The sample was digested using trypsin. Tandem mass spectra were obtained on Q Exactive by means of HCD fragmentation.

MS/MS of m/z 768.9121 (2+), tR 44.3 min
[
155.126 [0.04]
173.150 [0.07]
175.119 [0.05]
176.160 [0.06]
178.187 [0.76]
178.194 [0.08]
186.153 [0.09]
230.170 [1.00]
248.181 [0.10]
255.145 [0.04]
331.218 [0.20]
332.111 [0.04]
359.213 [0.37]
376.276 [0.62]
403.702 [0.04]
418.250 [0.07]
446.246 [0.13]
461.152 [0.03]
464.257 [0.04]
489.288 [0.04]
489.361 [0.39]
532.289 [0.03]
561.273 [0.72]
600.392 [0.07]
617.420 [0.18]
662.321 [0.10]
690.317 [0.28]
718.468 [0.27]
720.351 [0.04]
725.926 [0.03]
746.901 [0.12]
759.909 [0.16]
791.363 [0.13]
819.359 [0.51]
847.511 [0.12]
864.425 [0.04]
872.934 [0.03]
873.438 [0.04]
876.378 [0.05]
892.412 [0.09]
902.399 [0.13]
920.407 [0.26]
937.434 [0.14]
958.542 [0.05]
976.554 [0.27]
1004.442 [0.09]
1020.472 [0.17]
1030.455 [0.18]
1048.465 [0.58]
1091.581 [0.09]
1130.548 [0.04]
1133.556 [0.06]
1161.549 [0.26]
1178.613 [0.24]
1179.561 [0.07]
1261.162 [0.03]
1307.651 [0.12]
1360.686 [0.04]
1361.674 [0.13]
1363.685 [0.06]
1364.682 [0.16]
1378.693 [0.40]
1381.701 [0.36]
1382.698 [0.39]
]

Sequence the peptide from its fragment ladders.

The 2+ precursor ion, m/z 768.9121, has neutral mass 1535.810 Da.

We read the y series from the C-terminus, starting from water plus a proton (19.018):
y1 376.276: +357.258 = K(+229.16)
y2 489.361: +113.085 = L/I
y3 617.420: +128.059 = Q
y4 718.468: +101.048 = T
y5 847.511: +129.043 = E
y6 976.554: +129.043 = E
y7 1091.581: +115.027 = D
y8 1178.613: +87.032 = S
Remainder from the last y ion to MH+: 358.20 = E with the terminal +229.16

We read the b series from the N-terminus, starting from a proton (1.007):
b1 359.213: +358.206 = E with the terminal +229.16
b2 446.246: +87.033 = S
b3 561.273: +115.027 = D
b4 690.317: +129.044 = E
b5 819.359: +129.042 = E
b6 920.407: +101.048 = T
b7 1048.465: +128.058 = Q
b8 1161.549: +113.084 = L/I
Mass difference, last b ion to MH+ minus H2O: 357.26 = K(+229.16)

Record: peptide (tmt)-ESDEETQIK(tmt), matched; mass 1535.808 Da, calculated. Telling L from I takes more than these masses.

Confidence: 99%
Fragment matches:
  230.170 tag ion
  561.273 b3
  376.276 y1
  1048.465 b7
  819.359 b5
  489.361 y2
  359.213 b1
  690.317 b4
  718.468 y4
  976.554 y6
  920.407 b6
  1161.549 b8
  1178.613 y8
  331.218 a1
  617.420 y3
  1030.455 b7-H2O
  1020.472 a7
  759.909 prec-H2O++
  791.363 a5
  446.246 b2
  902.399 b6-H2O
  847.511 y5
  662.321 a4
  892.412 a6
  1091.581 y7
  600.392 y3-NH3
  418.250 a2
  1133.556 a8
  958.542 y6-H2O
  332.111 int. SDE
  461.152 int. SDEE